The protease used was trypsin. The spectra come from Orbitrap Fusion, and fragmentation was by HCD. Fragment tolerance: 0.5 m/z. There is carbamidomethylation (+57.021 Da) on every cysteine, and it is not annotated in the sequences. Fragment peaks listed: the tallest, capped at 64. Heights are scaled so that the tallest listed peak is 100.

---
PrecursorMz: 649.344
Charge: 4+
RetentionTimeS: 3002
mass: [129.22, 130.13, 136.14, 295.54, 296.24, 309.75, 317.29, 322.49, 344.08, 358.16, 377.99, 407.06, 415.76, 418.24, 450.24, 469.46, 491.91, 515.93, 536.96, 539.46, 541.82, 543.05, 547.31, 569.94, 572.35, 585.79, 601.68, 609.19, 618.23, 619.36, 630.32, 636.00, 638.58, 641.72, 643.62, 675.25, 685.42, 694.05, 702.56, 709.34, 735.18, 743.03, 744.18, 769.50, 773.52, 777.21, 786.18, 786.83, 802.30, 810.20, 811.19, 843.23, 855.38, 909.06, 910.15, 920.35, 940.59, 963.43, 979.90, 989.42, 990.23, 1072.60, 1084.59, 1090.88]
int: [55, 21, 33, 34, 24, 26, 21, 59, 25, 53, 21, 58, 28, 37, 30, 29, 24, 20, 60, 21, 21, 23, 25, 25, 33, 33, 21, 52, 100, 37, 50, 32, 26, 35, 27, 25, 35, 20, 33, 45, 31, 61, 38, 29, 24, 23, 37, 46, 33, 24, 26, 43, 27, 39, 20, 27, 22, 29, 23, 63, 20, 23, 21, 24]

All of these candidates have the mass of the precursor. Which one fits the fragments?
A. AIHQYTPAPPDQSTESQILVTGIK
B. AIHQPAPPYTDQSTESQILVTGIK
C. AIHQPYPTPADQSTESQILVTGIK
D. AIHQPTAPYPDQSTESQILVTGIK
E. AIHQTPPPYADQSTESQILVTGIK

Best fit: B

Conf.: confident
Peaks accounted for:
* 317.29 = y3 +GIK
* 418.24 = y4 +T
* 630.32 = y6 +LV
* 638.58 = y12 2+
* 702.56 = y13 2+ +Q
* 989.42 = y18 2+
* 450.24 = b4
* 547.31 = b5 +P
* 618.23 = b6 +A
* 309.75 = b6 2+
* 358.16 = b7 2+ +P
* 940.59 = y17 2+ or y9-H2O
* 136.14 = immonium Y
* 619.36 = b6 13C